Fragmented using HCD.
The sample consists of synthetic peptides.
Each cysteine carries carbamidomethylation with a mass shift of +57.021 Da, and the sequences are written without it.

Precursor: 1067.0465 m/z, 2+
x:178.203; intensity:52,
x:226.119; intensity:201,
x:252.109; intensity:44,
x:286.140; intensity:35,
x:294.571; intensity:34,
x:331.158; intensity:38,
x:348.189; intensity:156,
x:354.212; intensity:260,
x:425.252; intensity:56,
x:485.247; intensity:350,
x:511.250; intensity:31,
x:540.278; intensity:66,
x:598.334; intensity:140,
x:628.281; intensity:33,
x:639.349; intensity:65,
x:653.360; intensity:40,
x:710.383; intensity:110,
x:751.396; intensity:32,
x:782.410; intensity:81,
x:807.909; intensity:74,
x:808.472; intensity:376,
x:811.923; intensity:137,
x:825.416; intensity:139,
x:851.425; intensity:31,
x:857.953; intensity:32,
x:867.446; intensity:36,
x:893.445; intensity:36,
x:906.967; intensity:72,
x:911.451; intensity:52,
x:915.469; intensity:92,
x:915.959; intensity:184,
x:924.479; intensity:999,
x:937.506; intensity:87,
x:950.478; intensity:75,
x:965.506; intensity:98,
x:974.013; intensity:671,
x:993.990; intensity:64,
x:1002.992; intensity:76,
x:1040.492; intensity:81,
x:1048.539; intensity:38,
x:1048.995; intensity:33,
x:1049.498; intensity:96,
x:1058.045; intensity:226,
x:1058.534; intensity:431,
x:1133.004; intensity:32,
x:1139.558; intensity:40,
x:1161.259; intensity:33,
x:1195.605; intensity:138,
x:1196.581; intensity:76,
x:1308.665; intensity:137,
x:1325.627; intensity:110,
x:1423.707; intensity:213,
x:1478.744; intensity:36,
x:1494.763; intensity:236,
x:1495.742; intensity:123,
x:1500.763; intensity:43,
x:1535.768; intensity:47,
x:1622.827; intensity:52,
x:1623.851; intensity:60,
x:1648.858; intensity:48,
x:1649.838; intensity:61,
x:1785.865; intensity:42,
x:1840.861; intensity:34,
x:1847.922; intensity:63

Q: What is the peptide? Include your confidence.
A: ADVPQKADLEEEPLLHNSK
Reliability: near certain

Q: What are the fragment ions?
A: internal-PQ (226.119), internal-HN (252.109), b3 (286.140), y3-NH3 (331.158), y3 (348.189), internal-PQK (354.212), internal-PQKA (425.252), y4 (485.247), b5 (511.250), internal-PQKAD (540.278), y5 (598.334), b6 (639.349), internal-PQKADL (653.360), b7 (710.383), y7 (808.472), y14^2 (811.923), b8 (825.416), y15-NH3^2 (867.446), b16^2 (893.445), y16-H2O^2 (915.469), y16-NH3^2 (915.959), y16^2 (924.479), y8 (937.506), b17^2 (950.478), y17-NH3^2 (965.506), y17^2 (974.013), b18^2 (993.990), y9-H2O (1048.539), parent-H2O^2 (1058.045), parent-NH3^2 (1058.534), y10 (1195.605), b11 (1196.581), y11 (1308.665), b12 (1325.627), y12 (1423.707), y13 (1494.763), b14 (1535.768), y14 (1622.827), b15 (1648.858), y16 (1847.922)

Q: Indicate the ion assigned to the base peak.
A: m/z 924.479 is identified as y16^2, representing the last 16 residues (PQKADLEEEPLLHNSK), charge 2+.

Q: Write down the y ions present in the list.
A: y3, y4, y5, y7, y8, y10, y11, y12, y13, y14, y16 and y17.